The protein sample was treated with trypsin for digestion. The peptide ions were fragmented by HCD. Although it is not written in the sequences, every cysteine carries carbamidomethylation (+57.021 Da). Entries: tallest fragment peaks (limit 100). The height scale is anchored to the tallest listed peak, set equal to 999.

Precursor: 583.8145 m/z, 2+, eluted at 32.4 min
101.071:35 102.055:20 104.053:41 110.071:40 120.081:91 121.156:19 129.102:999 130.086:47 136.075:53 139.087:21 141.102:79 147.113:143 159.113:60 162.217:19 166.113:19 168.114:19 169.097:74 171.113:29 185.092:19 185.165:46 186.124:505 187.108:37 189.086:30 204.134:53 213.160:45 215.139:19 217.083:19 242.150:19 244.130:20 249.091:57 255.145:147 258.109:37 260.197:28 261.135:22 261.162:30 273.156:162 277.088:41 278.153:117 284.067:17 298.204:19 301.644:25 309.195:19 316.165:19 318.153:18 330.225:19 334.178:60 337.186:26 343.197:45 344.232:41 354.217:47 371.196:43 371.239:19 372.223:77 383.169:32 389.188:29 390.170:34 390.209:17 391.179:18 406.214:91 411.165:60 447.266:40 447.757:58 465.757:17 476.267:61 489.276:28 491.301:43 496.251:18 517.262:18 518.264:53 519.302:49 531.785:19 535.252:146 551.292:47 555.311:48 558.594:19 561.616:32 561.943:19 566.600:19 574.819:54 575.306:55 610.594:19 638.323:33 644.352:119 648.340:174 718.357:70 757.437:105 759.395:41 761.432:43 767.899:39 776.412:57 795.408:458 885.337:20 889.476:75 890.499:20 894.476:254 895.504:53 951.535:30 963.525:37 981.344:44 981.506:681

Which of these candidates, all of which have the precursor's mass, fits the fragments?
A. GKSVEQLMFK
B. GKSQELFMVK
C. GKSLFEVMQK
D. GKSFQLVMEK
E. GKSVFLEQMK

Answer: E, GKSVFLEQMK. Totals of matched b and y ions: 8 for A, 6 for B, 8 for C, 6 for D and 13 for E.

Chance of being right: 99%
Peak identities:
| m/z | ion |
|---|---|
| 101.07 | imm Q |
| 102.06 | imm E |
| 104.05 | imm M |
| 120.08 | imm F |
| 129.10 | y1-H2O |
| 130.09 | y1-NH3 |
| 147.11 | y1 |
| 159.11 | internal SV-CO |
| 168.11 | b2-H2O |
| 169.10 | b2-NH3 |
| 186.12 | b2 |
| 187.11 | internal SV |
| 255.15 | b3-H2O |
| 258.11 | internal EQ |
| 261.16 | internal FL |
| 273.16 | b3 |
| 278.15 | y2 |
| 316.17 | internal SVF-H2O |
| 334.18 | internal SVF |
| 344.23 | a4 |
| 354.22 | b4-H2O |
| 372.22 | b4 |
| 389.19 | y3-NH3 |
| 406.21 | y3 |
| 518.26 | internal FLEQ |
| 535.25 | y4 |
| 555.31 | y9²⁺ |
| 575.31 | prec-NH3²⁺ |
| 648.34 | y5 |
| 795.41 | y6 |
| 889.48 | b8 |
| 894.48 | y7 |
| 981.51 | y8 |